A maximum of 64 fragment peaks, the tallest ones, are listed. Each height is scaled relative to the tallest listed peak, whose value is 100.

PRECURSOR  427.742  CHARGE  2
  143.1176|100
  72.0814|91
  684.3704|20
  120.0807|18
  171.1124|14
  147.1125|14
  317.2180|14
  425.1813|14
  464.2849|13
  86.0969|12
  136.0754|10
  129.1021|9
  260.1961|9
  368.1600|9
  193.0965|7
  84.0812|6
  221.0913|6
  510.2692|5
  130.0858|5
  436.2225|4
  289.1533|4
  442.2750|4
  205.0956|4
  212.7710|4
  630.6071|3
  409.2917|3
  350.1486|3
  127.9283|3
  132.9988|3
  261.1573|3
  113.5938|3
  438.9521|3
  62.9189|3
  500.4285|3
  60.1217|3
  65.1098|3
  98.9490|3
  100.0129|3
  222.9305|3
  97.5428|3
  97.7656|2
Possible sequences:
#1 AVGYFGLK - 99%
Mods: none | Calculated mass: 853.4698 Da | Backbone bonds with an ion: 5 of 7
Interpreted peaks: 72.0814 [imm(V)], 84.0812 [imm(K-NH3)], 86.0969 [imm(L/I)], 120.0807 [imm(F)], 129.1021 [y1-H2O+], 130.0858 [y1-NH3+], 136.0754 [imm(Y)], 143.1176 [a2+], 147.1125 [y1+], 171.1124 [b2+], 193.0965 [internal GY-CO], 205.0956 [internal FG], 221.0913 [internal GY], 260.1961 [y2+], 317.2180 [y3+], 368.1600 [internal GYF], 425.1813 [internal GYFG], 464.2849 [y4+], 684.3704 [y6+]

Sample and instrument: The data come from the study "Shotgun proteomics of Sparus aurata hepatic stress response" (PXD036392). In terms of species, the sample is from Sparus aurata. Label-free shotgun proteomics of gilthead seabream liver to characterise the hepatic stress response. Three separate trials (overcrowding, repeated net handling with air exposure, and hypoxia) each compared a control group with a challenged group in triplicate tanks, with two fish sampled per tank. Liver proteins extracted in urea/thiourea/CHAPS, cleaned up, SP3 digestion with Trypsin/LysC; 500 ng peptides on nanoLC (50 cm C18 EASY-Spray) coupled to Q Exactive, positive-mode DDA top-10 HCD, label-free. Sample conditions: material: liver; trial: overcrowding; time: 54 days. Digestion enzyme: trypsin. Instrument: Q Exactive.